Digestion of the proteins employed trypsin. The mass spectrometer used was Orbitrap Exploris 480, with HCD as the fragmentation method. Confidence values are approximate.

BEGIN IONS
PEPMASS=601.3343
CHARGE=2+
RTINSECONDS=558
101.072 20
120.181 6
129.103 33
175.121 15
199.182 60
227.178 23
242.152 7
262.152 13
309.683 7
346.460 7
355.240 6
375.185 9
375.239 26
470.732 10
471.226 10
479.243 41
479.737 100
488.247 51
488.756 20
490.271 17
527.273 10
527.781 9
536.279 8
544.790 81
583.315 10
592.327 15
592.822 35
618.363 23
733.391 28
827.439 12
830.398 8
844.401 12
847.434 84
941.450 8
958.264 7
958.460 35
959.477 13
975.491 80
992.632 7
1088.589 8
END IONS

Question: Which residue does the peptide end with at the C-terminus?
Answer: That is arginine (R).

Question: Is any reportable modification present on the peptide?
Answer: No modifications to list.

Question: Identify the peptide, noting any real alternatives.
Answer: LLQNDKDISR - confident, 99%

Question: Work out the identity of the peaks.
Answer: 101.072: immonium Q | 175.121: y1 | 199.182: a2 | 227.178: b2 | 242.152: internal-LQ | 262.152: y2 | 309.683: y5^2 | 355.240: b3 | 375.239: y3 | 471.226: internal-LQND | 479.243: y8-H2O^2 | 479.737: y8-NH3^2 | 488.247: y8^2 | 490.271: y4 | 536.279: y9-NH3^2 | 544.790: y9^2 | 592.327: precursor-H2O^2 | 592.822: precursor-NH3^2 | 618.363: y5 | 733.391: y6 | 827.439: b7 | 830.398: y7-NH3 | 847.434: y7 | 958.460: y8-NH3 | 975.491: y8 | 1088.589: y9